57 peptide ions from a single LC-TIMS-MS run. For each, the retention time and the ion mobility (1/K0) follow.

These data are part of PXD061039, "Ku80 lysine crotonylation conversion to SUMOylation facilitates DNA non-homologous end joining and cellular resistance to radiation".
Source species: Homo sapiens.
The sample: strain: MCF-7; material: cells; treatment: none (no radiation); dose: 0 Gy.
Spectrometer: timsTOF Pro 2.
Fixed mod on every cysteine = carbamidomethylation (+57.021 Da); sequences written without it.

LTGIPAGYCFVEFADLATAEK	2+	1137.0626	80.8	1.270
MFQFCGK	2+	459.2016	22.2	0.801
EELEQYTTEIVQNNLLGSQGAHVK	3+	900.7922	61.3	1.110
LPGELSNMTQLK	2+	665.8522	48.4	0.976
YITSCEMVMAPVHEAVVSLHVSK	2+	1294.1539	60.2	1.345
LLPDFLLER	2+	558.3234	64.7	0.887
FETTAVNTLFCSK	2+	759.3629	47.2	1.032
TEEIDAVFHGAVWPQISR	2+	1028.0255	63.2	1.222
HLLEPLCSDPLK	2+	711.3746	37.4	1.024
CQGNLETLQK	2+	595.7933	8.9	0.916
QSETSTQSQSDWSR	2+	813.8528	6.8	1.018
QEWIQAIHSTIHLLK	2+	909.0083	54.1	1.227
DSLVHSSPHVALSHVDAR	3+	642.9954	17.1	0.956
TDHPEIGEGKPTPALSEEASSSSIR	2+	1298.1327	23.0	1.290
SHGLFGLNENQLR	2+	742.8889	32.4	1.035
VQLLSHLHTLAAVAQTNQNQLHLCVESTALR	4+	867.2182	59.4	1.077
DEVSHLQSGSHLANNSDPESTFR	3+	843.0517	23.8	0.951
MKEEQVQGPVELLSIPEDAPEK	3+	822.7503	54.9	0.969
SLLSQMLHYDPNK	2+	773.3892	52.6	1.091
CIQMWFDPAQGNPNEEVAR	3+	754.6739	57.8	0.910
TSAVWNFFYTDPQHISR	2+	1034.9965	60.8	1.249
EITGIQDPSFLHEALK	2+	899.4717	51.2	1.129
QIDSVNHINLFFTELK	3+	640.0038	65.3	0.879
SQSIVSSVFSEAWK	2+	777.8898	64.6	1.045
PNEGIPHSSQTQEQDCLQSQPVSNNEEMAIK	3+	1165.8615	29.9	1.085
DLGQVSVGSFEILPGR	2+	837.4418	69.9	1.082
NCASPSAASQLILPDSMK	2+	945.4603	46.3	1.152
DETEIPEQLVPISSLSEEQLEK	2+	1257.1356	74.5	1.295
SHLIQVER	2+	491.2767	7.1	0.842
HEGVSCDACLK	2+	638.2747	6.0	0.939
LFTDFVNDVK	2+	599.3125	51.6	0.956
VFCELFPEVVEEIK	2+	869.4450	77.8	1.119
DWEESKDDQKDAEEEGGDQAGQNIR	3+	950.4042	13.3	0.987
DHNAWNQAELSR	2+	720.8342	14.3	0.989
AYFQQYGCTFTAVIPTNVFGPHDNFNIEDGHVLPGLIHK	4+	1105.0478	78.5	1.187
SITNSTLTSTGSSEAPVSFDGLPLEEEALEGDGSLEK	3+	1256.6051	77.5	1.122
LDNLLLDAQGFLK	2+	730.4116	77.9	1.026
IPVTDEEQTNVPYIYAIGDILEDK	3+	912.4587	82.9	0.998
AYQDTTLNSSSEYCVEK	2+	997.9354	22.4	1.150
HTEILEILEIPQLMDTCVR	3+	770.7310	82.2	0.910
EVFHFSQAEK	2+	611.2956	14.8	0.950
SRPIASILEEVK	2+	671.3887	36.9	1.014
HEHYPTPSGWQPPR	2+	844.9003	16.2	1.070
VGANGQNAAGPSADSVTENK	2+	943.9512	8.9	1.111
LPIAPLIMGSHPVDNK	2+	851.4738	47.6	1.187
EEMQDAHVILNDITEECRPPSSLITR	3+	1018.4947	59.6	1.139
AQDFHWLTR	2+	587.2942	27.0	0.931
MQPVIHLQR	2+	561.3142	16.7	0.915
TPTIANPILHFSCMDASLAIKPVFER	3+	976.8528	76.6	1.204
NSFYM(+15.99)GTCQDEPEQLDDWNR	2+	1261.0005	44.3	1.268
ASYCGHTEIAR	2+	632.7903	5.7	0.953
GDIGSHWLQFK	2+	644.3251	37.9	0.979
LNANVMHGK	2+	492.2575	5.3	0.869
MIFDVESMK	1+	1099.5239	45.2	1.232
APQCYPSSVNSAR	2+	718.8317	8.4	0.988
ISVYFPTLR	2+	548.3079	54.3	0.883
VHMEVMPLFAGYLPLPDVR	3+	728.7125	82.2	0.886